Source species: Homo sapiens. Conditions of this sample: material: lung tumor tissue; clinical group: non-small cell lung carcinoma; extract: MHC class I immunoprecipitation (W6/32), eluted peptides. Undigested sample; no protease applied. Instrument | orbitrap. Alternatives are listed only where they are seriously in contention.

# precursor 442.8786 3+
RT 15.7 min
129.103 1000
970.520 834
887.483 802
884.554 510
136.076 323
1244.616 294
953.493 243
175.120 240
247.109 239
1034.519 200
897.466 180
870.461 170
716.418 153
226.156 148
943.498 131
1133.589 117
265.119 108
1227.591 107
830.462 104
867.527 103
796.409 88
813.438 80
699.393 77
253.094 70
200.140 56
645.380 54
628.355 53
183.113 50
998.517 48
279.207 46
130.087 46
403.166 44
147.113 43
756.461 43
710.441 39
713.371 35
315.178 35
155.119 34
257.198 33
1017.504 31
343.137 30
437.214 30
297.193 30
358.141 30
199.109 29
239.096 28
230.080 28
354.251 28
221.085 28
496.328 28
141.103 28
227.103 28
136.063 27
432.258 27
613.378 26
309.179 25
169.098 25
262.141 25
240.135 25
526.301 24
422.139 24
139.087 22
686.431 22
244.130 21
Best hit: EYM(ox)GNAGRKER, 0.99
Monoisotopic mass: 1325.6146 Da | Matched intensity: 44% | Bond coverage: 7 of 10 | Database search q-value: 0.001 | From protein: Catenin alpha-1 (CTNNA1, P35221) | Protein's organism: Homo sapiens | Precursor neutral mass: 1325.614 Da
Ions assigned:
129.103 1000 ?
970.520 834 y9-CH4SO
887.483 802 y8
884.554 510 ?
136.076 323 immonium Y
1244.616 294 ?
953.493 243 ?
175.120 240 y1
247.109 239 ?
1034.519 200 y9
897.466 180 ?
870.461 170 y8-NH3
716.418 153 y6
226.156 148 ?
943.498 131 ?
1133.589 117 y10-CH4SO
265.119 108 a2
1227.591 107 ?
830.462 104 y7
867.527 103 ?
796.409 88 ?
813.438 80 y7-NH3
699.393 77 y6-NH3
253.094 70 ?
200.140 56 ?
645.380 54 y5
628.355 53 y5-NH3
183.113 50 ?
998.517 48 ?
279.207 46 ?
130.087 46 ?
403.166 44 ?
147.113 43 ?
756.461 43 ?
710.441 39 ?
713.371 35 ?
315.178 35 ?
155.119 34 ?
257.198 33 ?
1017.504 31 ?
343.137 30 ?
437.214 30 ?
297.193 30 ?
358.141 30 ?
199.109 29 ?
239.096 28 ?
230.080 28 ?
354.251 28 ?
221.085 28 ?
496.328 28 ?
141.103 28 ?
227.103 28 ?
136.063 27 ?
432.258 27 y3
613.378 26 ?
309.179 25 ?
169.098 25 ?
262.141 25 ?
240.135 25 ?
526.301 24 ?
422.139 24 b3-H2O
139.087 22 ?
686.431 22 ?
244.130 21 ?